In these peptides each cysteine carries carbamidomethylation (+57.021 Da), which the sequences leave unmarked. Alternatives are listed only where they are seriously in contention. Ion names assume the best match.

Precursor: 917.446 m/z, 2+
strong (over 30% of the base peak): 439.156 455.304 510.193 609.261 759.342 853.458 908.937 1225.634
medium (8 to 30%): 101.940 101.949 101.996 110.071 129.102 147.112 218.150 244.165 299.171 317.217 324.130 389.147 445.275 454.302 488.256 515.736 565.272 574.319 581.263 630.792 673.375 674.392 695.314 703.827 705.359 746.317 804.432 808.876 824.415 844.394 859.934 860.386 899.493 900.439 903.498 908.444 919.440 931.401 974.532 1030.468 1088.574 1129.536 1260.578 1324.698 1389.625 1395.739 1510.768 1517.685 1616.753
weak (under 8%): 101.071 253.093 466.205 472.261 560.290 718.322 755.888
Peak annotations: 1225.63 (y11), 609.26 (b6), 759.34 (b14²⁺), 510.19 (b5), 908.94 (p-NH3²⁺), 439.16 (b4), 824.42 (y15²⁺), 1129.54 (b11), 695.31 (b13²⁺), 1088.57 (y10), 1030.47 (b10), 565.27 (b11²⁺), 218.15 (y2), 324.13 (b3), 859.93 (y16²⁺), 808.88 (b15²⁺), 804.43 (y7), 1324.70 (y12), 908.44 (p-H2O²⁺), 746.32 (b7), 705.36 (y6), 1389.63 (b13), 1395.74 (y13), 110.07 (imm H), 931.40 (b9), 1510.77 (y14), 515.74 (b10²⁺), 317.22 (y3), 974.53 (y9), 299.17 (int. QVA), 445.28 (y4), 1260.58 (b12), 129.10 (y1-H2O), 574.32 (y5), 147.11 (y1), 1517.69 (b14), 389.15 (int. MEQ), 630.79 (b12²⁺), 581.26 (a6), 903.50 (y8), 1616.75 (b15), 844.39 (b16²⁺), 101.07 (imm Q), 755.89 (y14²⁺), 253.09 (int. HD), 718.32 (a7), 466.21 (b9²⁺)
Likeliest peptide: DAHDAVHNAVVMEQVAK [0.99]
Modifications: none; Elemental formula: C77H124N24O26S; Calculated mass: 1832.8839 Da; Explained intensity: 70%; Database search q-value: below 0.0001; Residues whose order the peaks leave open: none

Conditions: The proteins were cleaved with trypsin. The peptide ions were fragmented by HCD; the mass spectrometer was Orbitrap Exploris 480.